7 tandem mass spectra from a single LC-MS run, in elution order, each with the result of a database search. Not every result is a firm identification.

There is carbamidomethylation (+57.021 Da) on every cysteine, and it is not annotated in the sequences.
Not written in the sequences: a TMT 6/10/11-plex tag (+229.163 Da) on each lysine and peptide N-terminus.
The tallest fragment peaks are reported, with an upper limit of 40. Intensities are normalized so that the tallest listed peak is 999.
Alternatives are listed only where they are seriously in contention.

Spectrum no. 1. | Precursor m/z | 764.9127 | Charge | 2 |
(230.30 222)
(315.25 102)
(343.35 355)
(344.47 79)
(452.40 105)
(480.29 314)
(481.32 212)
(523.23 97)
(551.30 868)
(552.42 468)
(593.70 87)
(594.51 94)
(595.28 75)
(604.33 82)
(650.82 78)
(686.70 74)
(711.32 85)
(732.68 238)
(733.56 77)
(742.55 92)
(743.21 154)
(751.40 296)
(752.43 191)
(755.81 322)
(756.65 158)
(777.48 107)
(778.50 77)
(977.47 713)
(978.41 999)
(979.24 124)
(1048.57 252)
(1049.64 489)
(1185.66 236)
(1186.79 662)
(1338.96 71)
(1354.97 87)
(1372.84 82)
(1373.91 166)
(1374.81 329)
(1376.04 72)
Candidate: LHAPEAETQFR picked at isotope +1
Confidence: 0.80
Could also be: LHAPEAETQ(deam)FR (confidence 0.20)
Organism: Paratrimastix pyriformis
Neutral mass: 1527.811 Da (M+1 peak)
Peak labels (best match): [(315.25, "a1"), (343.35, "b1"), (452.40, "a2"), (480.29, "b2"), (523.23, "a3"), (551.30, "y4"), (593.70, "y10^2+"), (751.40, "y6"), (755.81, "precursor-H2O^2+"), (777.48, "b5"), (977.47, "y8"), (1048.57, "y9"), (1185.66, "y10")]

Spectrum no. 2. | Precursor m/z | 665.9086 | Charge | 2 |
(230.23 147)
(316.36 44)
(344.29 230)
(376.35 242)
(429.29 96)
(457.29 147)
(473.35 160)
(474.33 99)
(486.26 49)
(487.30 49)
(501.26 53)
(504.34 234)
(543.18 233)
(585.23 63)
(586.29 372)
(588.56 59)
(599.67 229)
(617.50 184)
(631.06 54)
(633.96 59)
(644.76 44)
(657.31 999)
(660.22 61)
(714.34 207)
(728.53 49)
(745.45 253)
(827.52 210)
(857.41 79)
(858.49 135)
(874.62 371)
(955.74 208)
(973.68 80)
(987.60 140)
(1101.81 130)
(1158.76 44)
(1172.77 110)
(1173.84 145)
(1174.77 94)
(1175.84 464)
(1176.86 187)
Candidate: NLQ(deam)QLQK
Confidence: 0.95
Theoretical neutral mass: 1329.8022 Da
Error: +0.3 ppm
Organism: Paratrimastix pyriformis
Neutral mass: 1329.803 Da
Peak labels: [(316.36, "a1"), (344.29, "b1"), (376.35, "y1"), (429.29, "a2"), (457.29, "b2"), (486.26, "y2-H2O"), (487.30, "y2-NH3"), (504.34, "y2"), (586.29, "b3"), (617.50, "y3"), (657.31, "precursor-H2O^2+"), (714.34, "b4"), (728.53, "y4-NH3"), (745.45, "y4"), (827.52, "b5"), (857.41, "y5-NH3"), (874.62, "y5"), (955.74, "b6"), (987.60, "y6")]

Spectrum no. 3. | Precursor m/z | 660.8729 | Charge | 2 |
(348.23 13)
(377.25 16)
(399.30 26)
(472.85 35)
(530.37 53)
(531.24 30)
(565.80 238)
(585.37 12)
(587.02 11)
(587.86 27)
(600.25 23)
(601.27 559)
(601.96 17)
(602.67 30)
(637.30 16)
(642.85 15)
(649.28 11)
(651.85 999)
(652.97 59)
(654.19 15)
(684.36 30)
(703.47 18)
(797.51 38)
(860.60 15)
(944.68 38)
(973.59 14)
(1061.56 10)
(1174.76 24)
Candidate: AVNAVLFDAAT
Confidence: 0.85
Theoretical neutral mass: 1319.7288 Da
Error: +1.8 ppm
Organism: Paratrimastix pyriformis
Neutral mass: 1319.731 Da
Termini: one end was not made by the enzyme
Peak labels: [(377.25, "y4"), (565.80, "b9^2+"), (651.85, "precursor-H2O^2+"), (684.36, "b5"), (797.51, "b6"), (944.68, "b7")]

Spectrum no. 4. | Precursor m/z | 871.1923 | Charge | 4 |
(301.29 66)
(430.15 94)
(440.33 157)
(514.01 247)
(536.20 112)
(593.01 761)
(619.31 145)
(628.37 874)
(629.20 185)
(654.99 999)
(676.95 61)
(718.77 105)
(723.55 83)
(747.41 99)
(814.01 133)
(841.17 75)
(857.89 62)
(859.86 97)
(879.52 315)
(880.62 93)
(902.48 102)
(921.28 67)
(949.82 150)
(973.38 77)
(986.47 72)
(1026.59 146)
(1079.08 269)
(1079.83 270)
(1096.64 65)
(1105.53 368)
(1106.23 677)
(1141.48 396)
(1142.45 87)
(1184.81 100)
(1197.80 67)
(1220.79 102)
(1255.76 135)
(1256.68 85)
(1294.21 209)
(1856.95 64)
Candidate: APPPMYGQLAPTQQM(ox)MGQPGQFPYGADK picked at isotope +1
Confidence: 0.45
Could also be: APPPMYGQLAPTQQMM(ox)GQPGQFPYGADK picked at isotope +1 (confidence 0.45)
Organism: Paratrimastix pyriformis
Neutral mass: 3480.740 Da (M+1 peak)
Peak labels (best match): [(301.29, "b1"), (440.33, "y6^2+"), (514.01, "y7^2+"), (593.01, "b9^2+"), (619.31, "y4"), (628.37, "b10^2+"), (654.99, "y10^2+"), (676.95, "b11^2+"), (723.55, "b5"), (747.41, "y12^2+"), (879.52, "y6"), (880.62, "y6 M+1"), (1026.59, "y7"), (1184.81, "b9"), (1255.76, "b10"), (1256.68, "b10 M+1"), (1856.95, "b15")]

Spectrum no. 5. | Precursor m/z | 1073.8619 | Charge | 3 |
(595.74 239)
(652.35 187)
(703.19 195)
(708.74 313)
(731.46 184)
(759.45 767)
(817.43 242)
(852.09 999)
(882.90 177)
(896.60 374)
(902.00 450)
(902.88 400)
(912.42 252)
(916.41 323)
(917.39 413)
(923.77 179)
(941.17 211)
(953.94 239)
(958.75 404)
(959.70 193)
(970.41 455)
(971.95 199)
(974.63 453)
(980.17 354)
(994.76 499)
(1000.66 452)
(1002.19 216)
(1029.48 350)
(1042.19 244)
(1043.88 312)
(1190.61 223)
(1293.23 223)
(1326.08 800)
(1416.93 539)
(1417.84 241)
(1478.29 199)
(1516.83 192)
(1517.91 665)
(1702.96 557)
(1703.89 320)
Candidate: DAN(deam)TDAVLCILTPQDM(ox)TNPTATAEAIAR
Confidence: 0.55
Could also be: DANTDAVLCILTPQDM(ox)TN(deam)PTATAEAIAR (confidence 0.10)
Neutral mass: 3218.564 Da
Peak labels (best match): [(652.35, "b10^2+"), (731.46, "y7"), (852.09, "y16^2+"), (1000.66, "y10"), (1190.61, "b9"), (1416.93, "b11"), (1417.84, "b11 M+1"), (1517.91, "b12"), (1702.96, "y16"), (1703.89, "y16 M+1")]

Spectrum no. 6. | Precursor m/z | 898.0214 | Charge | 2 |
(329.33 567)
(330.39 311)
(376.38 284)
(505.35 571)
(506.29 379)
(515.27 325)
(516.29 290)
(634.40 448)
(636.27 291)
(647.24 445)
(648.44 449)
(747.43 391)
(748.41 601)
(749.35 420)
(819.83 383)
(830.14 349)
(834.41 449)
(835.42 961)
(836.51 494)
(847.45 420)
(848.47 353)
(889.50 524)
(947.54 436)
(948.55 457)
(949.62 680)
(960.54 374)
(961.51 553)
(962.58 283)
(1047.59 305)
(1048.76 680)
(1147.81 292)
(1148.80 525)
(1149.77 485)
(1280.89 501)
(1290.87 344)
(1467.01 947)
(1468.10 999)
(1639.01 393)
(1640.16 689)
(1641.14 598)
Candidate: VWMTVLSLEEK picked at isotope +2
Confidence: 0.90
Theoretical neutral mass: 1792.0210 Da
Organism: Paratrimastix pyriformis
Neutral mass: 1794.028 Da (M+2 peak)
Peak labels: [(329.33, "b1"), (376.38, "y1"), (505.35, "y2"), (515.27, "b2"), (634.40, "y3"), (747.43, "y4 or b4"), (834.41, "y5"), (947.54, "y6"), (1147.81, "y8")]

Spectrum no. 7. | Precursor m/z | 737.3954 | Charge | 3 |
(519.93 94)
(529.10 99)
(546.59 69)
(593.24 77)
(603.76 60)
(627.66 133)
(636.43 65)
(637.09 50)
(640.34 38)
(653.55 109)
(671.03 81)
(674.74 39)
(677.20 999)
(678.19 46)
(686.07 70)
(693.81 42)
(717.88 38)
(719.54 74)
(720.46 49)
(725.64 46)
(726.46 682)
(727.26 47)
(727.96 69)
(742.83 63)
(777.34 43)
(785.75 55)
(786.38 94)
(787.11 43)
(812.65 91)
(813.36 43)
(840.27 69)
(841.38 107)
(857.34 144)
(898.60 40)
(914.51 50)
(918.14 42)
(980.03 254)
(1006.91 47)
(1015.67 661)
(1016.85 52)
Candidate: ASVLGQLSAQSVLSAANMAY
Confidence: 0.90
Theoretical neutral mass: 2209.1616 Da
Error: +1.3 ppm
Organism: Paratrimastix pyriformis
Neutral mass: 2209.164 Da
Termini: one end was not made by the enzyme
Peak labels: [(529.10, "b9^2+"), (627.66, "b11-H2O^2+"), (640.34, "y6"), (677.20, "b12-H2O^2+"), (786.38, "b14^2+"), (812.65, "b15-H2O^2+"), (840.27, "y8"), (857.34, "b16^2+"), (898.60, "b7"), (980.03, "b18^2+")]

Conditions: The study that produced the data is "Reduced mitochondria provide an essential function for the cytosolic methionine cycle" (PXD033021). Sample species: Paratrimastix pyriformis. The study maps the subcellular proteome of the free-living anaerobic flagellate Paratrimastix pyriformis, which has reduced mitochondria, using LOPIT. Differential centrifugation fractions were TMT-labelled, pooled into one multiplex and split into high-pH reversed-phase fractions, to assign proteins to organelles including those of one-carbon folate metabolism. Conditions of this sample: material: cells; tmt channels: differential centrifugation subcellular fractions (LOPIT). Enzyme: trypsin. Instrument: Orbitrap Fusion; fragmentation: CID. The fragment scans are low resolution (about ±0.5 m/z).